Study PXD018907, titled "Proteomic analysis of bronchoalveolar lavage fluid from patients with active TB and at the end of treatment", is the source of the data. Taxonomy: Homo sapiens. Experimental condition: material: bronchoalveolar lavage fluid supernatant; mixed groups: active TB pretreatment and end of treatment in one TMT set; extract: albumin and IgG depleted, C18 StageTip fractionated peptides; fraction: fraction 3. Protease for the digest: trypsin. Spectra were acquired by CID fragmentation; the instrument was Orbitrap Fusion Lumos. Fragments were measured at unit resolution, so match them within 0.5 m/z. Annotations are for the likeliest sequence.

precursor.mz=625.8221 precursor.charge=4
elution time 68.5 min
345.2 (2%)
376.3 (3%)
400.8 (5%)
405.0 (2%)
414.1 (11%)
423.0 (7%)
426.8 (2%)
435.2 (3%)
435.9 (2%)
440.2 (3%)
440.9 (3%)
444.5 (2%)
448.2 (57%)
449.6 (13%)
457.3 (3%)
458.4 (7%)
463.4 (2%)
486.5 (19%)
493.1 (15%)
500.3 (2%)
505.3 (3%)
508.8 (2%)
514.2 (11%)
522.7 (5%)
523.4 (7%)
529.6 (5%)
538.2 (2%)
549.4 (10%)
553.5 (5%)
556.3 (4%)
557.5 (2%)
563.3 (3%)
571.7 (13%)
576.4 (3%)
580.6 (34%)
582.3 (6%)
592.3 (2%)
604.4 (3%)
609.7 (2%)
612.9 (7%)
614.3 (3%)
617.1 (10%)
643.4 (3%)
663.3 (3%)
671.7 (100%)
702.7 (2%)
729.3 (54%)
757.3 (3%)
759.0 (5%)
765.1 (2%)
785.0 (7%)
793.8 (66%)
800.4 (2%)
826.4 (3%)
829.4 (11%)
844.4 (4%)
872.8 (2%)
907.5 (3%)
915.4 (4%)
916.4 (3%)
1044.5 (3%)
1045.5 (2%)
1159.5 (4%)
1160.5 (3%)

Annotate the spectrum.
376.3 is y1; 448.2 is y10^3; 463.4 is y2; 486.5 is y11^3; 493.1 is y7^2; 514.2 is b10-NH3^2 or b10-H2O^2; 549.4 is y8^2; 556.3 is b5; 571.7 is b11-H2O^2 or b11-NH3^2; 580.6 is b11^2; 592.3 is y3; 643.4 is b6; 671.7 is y10^2; 729.3 is y11^2; 757.3 is b7; 793.8 is y12^2; 826.4 is b8-H2O; 829.4 is y13^2; 844.4 is b8; 915.4 is b9; 916.4 is b9 M+1; 1044.5 is b10; 1045.5 is b10 M+1; 1159.5 is b11; 1160.5 is b11 M+1

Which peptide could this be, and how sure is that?
1) AHFSISNSAEDPFIAIHAESK[TMT6plex]	secure, 99%

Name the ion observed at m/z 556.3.
The ion observed at m/z 556.3 is b5. It represents the first 5 residues (AHFSI), charge 1+.

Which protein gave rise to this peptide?
Pancreatic alpha-amylase (AMY2A, P04746), residues 490 to 510 (not unique: other genes encoding it, 2).

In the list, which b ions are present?
b5, b6, b7, b8, b9, b10 and b11.

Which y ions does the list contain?
y1, y2, y3, y7, y8, y10, y11, y12 and y13.